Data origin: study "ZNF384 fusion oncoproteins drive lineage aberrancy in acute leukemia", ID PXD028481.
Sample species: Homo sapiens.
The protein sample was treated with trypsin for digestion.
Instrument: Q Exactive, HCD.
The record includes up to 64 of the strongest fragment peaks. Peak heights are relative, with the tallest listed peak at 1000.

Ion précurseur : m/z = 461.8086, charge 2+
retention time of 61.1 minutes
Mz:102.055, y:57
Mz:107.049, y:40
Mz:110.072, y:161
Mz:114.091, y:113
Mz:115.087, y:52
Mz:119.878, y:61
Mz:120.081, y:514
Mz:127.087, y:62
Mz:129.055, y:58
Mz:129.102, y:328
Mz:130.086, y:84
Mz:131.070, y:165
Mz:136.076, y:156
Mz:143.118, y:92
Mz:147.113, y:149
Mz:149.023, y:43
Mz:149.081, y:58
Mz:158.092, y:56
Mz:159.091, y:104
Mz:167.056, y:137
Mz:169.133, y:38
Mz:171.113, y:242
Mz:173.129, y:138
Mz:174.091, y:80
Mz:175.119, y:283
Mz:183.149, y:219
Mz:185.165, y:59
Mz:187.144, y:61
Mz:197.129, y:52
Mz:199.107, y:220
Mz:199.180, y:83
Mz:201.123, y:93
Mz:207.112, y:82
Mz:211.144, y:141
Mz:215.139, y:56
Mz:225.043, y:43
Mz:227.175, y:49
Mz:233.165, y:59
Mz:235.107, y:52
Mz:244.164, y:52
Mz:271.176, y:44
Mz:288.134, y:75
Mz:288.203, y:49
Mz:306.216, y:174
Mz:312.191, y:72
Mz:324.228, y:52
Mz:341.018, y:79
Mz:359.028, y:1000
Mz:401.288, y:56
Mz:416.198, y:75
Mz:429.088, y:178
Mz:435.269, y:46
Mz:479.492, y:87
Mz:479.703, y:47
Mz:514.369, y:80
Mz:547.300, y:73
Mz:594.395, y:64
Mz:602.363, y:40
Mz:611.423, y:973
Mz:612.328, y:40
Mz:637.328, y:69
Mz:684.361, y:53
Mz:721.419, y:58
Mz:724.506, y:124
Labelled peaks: 175.119 = y(1) +R | 288.203 = y(2) +L | 401.288 = y(3) +L | 514.369 = y(4) +L | 611.423 = y(5) +P | 306.216 = y(5)++ | 724.506 = y(6) +I | 199.107 = b(2) +TP | 312.191 = b(3) +I | 158.092 = y(1)-NH3 | 271.176 = y(2)-NH3 | 594.395 = y(5)-NH3 | 171.113 = a(2) | 324.228 = int. IPL
Possible sequences: {"TPIPLLLR": "confident, 99%"}
Modified residues: none
Molecular formula: C44H79N11O10
Calculated monoisotopic mass: 921.6011 Da
Explained intensity: 30%
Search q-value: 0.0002
Organism: Homo sapiens
Precursor neutral mass: 921.603 Da